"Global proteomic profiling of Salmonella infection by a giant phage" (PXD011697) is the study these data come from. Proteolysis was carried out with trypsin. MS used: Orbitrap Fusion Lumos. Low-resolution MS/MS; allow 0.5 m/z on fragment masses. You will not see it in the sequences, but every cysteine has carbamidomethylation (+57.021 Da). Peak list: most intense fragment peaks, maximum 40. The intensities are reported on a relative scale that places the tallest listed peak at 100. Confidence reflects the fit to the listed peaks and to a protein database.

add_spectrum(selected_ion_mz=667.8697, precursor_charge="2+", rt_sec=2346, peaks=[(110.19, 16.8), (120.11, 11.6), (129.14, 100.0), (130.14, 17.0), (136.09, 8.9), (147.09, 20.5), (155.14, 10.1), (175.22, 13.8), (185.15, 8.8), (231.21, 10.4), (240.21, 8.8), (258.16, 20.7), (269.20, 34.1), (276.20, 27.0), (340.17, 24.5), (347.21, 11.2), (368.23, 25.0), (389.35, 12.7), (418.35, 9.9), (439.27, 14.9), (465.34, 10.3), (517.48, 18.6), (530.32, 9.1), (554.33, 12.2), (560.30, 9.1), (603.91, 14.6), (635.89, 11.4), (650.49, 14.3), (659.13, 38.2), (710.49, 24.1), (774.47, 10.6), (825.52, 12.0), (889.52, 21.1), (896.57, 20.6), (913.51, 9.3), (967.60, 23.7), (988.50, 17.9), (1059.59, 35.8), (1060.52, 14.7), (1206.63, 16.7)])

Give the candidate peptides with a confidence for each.
- KFAVDQEKLEK [near certain, 99%]

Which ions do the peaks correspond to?
120.11: imm F, 129.14: y1-H2O, 147.09: y1, 258.16: b2-H2O or y2-H2O, 276.20: y2 or b2, 347.21: b3, 389.35: y3, 418.35: a4, 517.48: y4, 530.32: y9(2+) or b9(2+), 603.91: y10(2+), 659.13: prec-H2O(2+), 774.47: y6, 889.52: y7, 988.50: y8, 1059.59: y9, 1060.52: y9 iso1, 1206.63: y10